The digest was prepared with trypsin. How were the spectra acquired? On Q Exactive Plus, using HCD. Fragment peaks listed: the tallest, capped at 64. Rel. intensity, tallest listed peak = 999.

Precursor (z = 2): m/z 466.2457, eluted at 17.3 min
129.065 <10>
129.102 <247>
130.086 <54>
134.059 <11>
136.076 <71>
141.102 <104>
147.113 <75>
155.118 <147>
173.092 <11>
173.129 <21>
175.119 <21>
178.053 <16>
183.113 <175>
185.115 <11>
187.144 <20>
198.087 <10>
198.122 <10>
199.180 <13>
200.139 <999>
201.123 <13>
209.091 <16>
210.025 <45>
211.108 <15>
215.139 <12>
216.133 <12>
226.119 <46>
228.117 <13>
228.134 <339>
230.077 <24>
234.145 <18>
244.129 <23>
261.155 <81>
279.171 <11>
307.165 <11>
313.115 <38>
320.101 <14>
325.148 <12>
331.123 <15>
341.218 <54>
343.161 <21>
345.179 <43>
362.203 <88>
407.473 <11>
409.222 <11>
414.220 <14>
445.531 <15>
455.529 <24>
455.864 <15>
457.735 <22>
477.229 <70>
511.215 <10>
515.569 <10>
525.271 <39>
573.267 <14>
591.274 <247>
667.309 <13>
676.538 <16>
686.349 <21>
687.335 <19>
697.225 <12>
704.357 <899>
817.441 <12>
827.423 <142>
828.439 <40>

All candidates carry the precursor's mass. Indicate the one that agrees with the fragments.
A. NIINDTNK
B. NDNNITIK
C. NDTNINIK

A.

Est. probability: 99%
Matched peaks: {"y1-H2O+": 129.102, "y1-NH3+": 130.086, "y1+": 147.113, "a2+": 200.139, "b2-NH3+": 211.108, "b2+": 228.134, "int. ND": 230.077, "y2-NH3+": 244.129, "y2+": 261.155, "int. NDT-H2O": 313.115, "int. NDT": 331.123, "b3+": 341.218, "int. IND": 343.161, "y3-NH3+": 345.179, "y3+": 362.203, "y7++": 409.222, "p-NH3++": 457.735, "y4+": 477.229, "y5-H2O+": 573.267, "y5+": 591.274, "y6-H2O+": 686.349, "y6-NH3+": 687.335, "y6+": 704.357, "y7+": 817.441}